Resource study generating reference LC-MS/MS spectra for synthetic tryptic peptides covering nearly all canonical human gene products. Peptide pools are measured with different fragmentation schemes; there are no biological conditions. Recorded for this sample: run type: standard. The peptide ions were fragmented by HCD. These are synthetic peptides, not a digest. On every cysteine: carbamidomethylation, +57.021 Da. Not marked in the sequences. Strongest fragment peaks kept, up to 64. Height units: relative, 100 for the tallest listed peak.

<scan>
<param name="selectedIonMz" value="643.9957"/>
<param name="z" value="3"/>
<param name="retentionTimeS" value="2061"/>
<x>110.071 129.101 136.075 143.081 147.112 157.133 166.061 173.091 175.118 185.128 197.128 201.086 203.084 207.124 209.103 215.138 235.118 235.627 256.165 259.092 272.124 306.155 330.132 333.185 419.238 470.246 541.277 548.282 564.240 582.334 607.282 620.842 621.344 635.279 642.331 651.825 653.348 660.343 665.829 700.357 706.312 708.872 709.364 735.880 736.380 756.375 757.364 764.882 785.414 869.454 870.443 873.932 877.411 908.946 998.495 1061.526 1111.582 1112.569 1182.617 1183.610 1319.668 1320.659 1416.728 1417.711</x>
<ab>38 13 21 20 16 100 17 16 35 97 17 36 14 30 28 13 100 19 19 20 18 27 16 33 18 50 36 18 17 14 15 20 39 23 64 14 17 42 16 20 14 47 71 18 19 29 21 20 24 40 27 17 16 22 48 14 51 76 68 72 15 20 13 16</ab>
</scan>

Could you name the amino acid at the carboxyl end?
The residue is arginine (R).

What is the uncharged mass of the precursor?
1928.965 Da, from (m/z − 1.00728) × 3.

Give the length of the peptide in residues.
The peptide is 18 residues long.

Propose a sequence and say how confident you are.
LAAEEPHALELNTAHSAR
Estimated confidence: high, 99%

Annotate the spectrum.
mz,ion
110.071,imm H
143.081,internal-AA
157.133,a2
173.091,internal-TA
175.118,y1
185.128,b2
201.086,internal-AE
207.124,internal-PH-CO
209.103,internal-HA
235.118,internal-PH
235.627,y4^2
256.165,b3
259.092,internal-EE
272.124,internal-AAE
306.155,internal-PHA
330.132,internal-AEE
333.185,y3
419.238,internal-PHAL
470.246,y4
541.277,y5
548.282,internal-PHALE
642.331,y6
651.825,y12-NH3^2
660.343,y12^2
700.357,y13-NH3^2
708.872,y13^2
756.375,y7
764.882,y14-NH3^2
869.454,y8
908.946,y17^2
998.495,y9
1061.526,b10
1111.582,y10
1182.617,y11
1183.610,y11+i
1319.668,y12
1416.728,y13

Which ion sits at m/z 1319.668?
The ion y12 gives the peak at m/z 1319.668; it corresponds to the last 12 residues (HALELNTAHSAR), charge 1+.

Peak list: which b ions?
b2, b3 and b10.

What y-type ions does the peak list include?
y1, y3, y4, y5, y6, y7, y8, y9, y10, y11, y12, y13 and y17.